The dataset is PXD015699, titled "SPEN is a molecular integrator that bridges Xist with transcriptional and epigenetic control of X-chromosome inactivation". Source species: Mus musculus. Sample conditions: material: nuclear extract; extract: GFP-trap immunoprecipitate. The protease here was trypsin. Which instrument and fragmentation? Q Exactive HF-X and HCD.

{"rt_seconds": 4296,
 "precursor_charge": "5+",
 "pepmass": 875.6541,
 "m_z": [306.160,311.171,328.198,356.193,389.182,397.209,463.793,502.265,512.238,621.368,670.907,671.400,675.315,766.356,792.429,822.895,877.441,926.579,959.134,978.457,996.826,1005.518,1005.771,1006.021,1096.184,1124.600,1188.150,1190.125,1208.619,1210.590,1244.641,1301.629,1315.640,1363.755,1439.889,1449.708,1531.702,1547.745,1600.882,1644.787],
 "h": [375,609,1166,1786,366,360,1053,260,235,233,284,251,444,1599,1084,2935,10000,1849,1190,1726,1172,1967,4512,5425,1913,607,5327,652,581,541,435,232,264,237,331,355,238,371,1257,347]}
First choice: LGNAPAEVDEEGKDINPHIPQYISSVPWYIDPSKRPTLK - 60%
Measured neutral mass: 4373.234 Da
Annotated peaks:
1188.150 → y(20) 2+
926.579 → y(8)
356.193 → b(4)
978.457 → b(10)-H2O
1600.882 → y(13)
328.198 → a(4)
792.429 → y(20) 3+
463.793 → y(8) 2+
675.315 → int. PWYID
389.182 → int. PQY
397.209 → int. PAEV
502.265 → int. IPQY
512.238 → int. PAEVD